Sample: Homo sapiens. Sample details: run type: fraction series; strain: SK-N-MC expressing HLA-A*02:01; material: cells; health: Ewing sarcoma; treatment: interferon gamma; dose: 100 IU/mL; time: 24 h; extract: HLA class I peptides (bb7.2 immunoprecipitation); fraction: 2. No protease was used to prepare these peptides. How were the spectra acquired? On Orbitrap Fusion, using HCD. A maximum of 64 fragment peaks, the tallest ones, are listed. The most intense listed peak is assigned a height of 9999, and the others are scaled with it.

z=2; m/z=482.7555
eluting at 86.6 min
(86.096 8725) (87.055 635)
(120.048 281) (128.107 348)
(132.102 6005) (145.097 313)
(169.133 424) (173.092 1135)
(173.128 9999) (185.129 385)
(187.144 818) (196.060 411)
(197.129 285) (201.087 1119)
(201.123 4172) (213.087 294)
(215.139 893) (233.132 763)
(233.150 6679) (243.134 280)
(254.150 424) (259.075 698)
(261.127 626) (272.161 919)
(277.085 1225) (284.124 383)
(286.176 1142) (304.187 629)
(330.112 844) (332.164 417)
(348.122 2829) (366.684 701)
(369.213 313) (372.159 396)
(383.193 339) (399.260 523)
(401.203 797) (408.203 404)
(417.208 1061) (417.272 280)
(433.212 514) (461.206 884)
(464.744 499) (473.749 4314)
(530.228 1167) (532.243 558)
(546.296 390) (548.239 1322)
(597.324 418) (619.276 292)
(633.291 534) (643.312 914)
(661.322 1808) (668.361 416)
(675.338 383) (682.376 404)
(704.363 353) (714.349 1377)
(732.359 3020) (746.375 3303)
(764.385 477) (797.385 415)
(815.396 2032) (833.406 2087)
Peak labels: 132.102 y_1 +L; 233.150 y_2 +T; 304.187 y_3 +A; 417.272 y_4 +I; 764.385 y_7 +AEM[Oxidation]; 201.123 b_2 +SL; 272.161 b_3 +A; 401.203 b_4 +E; 548.239 b_5 +M[Oxidation]; 661.322 b_6 +I; 732.359 b_7 +A; 833.406 b_8 +T; 215.139 y_2-18; 286.176 y_3-18; 399.260 y_4-18; 546.296 y_5-18; 675.338 y_6-18; 746.375 y_7-18; 254.150 b_3-18; 383.193 b_4-18; 530.228 b_5-18; 597.324 b_6-64; 643.312 b_6-18; 668.361 b_7-64; 714.349 b_7-18; 815.396 b_8-18; 173.128 a_2; 704.363 a_7; 473.749 precursor-18(2+); 145.097 internal AT-28; 173.092 internal AT; 185.129 internal LA; 201.087 internal AE; 233.132 internal M[Oxidation]I-28; 259.075 internal EM[Oxidation]-18; 261.127 internal M[Oxidation]I; 277.085 internal EM[Oxidation]; 330.112 internal AEM[Oxidation]-18; 332.164 internal M[Oxidation]IA; 348.122 internal AEM[Oxidation]; 433.212 internal M[Oxidation]IAT; 461.206 internal LAEM[Oxidation]; 86.096 immonium L/I
Best match: SLAEM[Oxidation]IATL
Confidence in the match: almost certain, 99%
Modified residues: oxidation on M5
Elemental formula: C41H73N9O15S
Taxon: Homo sapiens
Precursor neutral mass: 963.496 Da